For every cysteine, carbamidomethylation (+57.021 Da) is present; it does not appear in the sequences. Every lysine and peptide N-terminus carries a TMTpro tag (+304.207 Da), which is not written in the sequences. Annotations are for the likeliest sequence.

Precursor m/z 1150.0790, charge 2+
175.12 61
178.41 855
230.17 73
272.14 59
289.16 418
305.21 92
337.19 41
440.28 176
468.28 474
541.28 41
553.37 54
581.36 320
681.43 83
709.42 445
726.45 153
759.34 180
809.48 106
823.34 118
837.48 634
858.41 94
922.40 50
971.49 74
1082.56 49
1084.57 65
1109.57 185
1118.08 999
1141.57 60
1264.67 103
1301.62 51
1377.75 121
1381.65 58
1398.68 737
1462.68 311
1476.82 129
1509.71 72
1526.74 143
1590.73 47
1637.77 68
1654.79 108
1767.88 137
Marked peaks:
mz,ion
175.12,y1 +R
289.16,y2 +N
823.34,y7
922.40,y8 +V
1462.68,y13
1590.73,y14 +Q
468.28,b1 +Y
581.36,b2 +L
709.42,b3 +Q
837.48,b4 +Q
1264.67,b8
1377.75,b9 +L
1476.82,b10 +V
272.14,y2-NH3
759.34,y7-CH4SO
858.41,y8-CH4SO
971.49,y9-CH4SO
1084.57,y10-CH4SO
1301.62,y12-CH4SO
1398.68,y13-CH4SO
1526.74,y14-CH4SO
1654.79,y15-CH4SO
1767.88,y16-CH4SO
440.28,a1
553.37,a2
681.43,a3
809.48,a4
1118.08,prec-CH4SO++
1141.57,prec-NH3++
541.28,internal-PGCLL
305.21,intact tag
Suggested sequence: YLQQPGCLLVGTNM[Oxidation]DNR
Match probability: 99%
Formula: C91[13C]7H160N26[15N]2O31S2
Mass error: +0.6 ppm
Intensity explained: 81%
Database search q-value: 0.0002
Protein: Glycerol-3-phosphate phosphatase (PGP, A6NDG6)
Protein positions: 187-203
Protein's organism: Homo sapiens
Measured neutral mass: 2298.143 Da
Residues whose order the peaks leave open: P5-L8, G11-D15

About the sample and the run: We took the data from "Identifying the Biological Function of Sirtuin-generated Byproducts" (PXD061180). Species: Homo sapiens. The sample: strain: HCT116; material: cell lysate; extract: soluble fraction after 48-58 °C heat gradient; multiplexed treatments: water control, O-acetyl-ADP-ribose, ADP-ribose, nicotinamide, NAD, AMP (1 mM each). The digesting enzyme was trypsin. Fragmentation was carried out by HCD, with Orbitrap Fusion Lumos as the instrument.